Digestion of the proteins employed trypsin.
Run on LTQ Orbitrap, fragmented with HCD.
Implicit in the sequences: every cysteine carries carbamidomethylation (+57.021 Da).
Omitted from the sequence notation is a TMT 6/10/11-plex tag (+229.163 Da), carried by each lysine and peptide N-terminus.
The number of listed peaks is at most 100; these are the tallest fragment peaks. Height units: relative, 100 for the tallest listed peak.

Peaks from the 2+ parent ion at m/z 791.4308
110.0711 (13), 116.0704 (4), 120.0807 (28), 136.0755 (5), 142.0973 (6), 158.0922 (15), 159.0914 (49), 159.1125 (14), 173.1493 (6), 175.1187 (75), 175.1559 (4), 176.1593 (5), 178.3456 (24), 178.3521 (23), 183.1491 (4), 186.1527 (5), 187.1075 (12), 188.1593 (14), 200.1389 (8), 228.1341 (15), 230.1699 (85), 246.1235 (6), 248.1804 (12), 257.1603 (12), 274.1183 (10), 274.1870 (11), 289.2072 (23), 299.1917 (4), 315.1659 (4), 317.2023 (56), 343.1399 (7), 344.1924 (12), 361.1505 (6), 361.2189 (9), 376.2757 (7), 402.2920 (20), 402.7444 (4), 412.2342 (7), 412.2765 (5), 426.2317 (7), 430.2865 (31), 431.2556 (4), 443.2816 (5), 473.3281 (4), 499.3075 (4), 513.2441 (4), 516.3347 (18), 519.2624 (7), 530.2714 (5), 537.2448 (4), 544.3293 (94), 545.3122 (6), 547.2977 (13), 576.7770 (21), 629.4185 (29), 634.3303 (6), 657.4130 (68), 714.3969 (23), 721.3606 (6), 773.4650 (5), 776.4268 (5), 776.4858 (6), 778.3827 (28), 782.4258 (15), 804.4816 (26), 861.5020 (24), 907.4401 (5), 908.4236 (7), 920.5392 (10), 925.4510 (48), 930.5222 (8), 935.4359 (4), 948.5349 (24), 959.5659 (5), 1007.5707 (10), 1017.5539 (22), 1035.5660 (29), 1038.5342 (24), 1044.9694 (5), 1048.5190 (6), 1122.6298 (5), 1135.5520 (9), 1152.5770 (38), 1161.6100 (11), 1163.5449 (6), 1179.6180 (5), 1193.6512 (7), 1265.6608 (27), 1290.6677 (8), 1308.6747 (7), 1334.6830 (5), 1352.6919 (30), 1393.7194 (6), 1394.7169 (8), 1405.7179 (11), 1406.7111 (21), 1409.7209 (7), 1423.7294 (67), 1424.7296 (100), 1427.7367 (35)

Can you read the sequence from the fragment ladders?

A neutral mass of 1580.847 Da follows from the precursor at m/z 791.4308 with charge 2+.

y-ion series, C-terminus onward, starting at 19.018 (water plus a proton):
y1 175.1187: +156.1009 = R
y2 274.1870: +99.0683 = V
y3 361.2189: +87.0319 = S
y4 547.2977: +186.0788 = W
y5 634.3303: +87.0326 = S
y6 721.3606: +87.0303 = S
y7 778.3827: +57.0221 = G
y8 925.4510: +147.0683 = F
y9 1038.5342: +113.0832 = L/I
y10 1152.5770: +114.0428 = N
y11 1265.6608: +113.0838 = L/I
Between the last y ion and the whole peptide (MH+): 316.19 = S with the terminal +229.16

b series (read from the N-terminus; start 1.007, a proton):
b1 317.2023: +316.1950 = S with the terminal +229.16
b2 430.2865: +113.0842 = L/I
b3 544.3293: +114.0428 = N
b4 657.4130: +113.0837 = L/I
b5 804.4816: +147.0686 = F
b6 861.5020: +57.0204 = G
b7 948.5349: +87.0329 = S
b8 1035.5660: +87.0311 = S
b10 1308.6747: +273.1087 = possibly C(+57.02) + L/I, or S + W (order not shown)
Last b ion to MH+ minus water: 255.17 = possibly R + V (order not shown)

It matches SLNIFGSSWSVR, which is 1580.851 Da by calculation. These steps cannot tell L from I.

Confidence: high
Labelled peaks:
  120.0807 imm. F
  158.0922 y1-NH3
  159.0914 imm. W
  159.1125 internal-SV-CO
  175.1187 y1
  187.1075 internal-SV
  200.1389 internal-LN-CO
  228.1341 internal-LN
  230.1699 intact tag
  246.1235 internal-SW-CO
  257.1603 y2-NH3
  274.1183 internal-SW
  274.1870 y2
  289.2072 a1
  317.2023 b1
  343.1399 internal-SSW-H2O
  344.1924 y3-NH3
  361.1505 internal-SSW
  361.2189 y3
  402.2920 a2
  412.2765 b2-H2O
  430.2865 b2
  516.3347 a3
  530.2714 y4-NH3
  544.3293 b3
  547.2977 y4
  629.4185 a4
  634.3303 y5
  657.4130 b4
  721.3606 y6
  776.4858 a5
  778.3827 y7
  782.4258 precursor-H2O^2+
  804.4816 b5
  861.5020 b6
  907.4401 y8-H2O
  908.4236 y8-NH3
  920.5392 a7
  925.4510 y8
  930.5222 b7-H2O
  948.5349 b7
  1007.5707 a8
  1017.5539 b8-H2O
  1035.5660 b8
  1038.5342 y9
  1135.5520 y10-NH3
  1152.5770 y10
  1265.6608 y11
  1290.6677 b10-H2O
  1308.6747 b10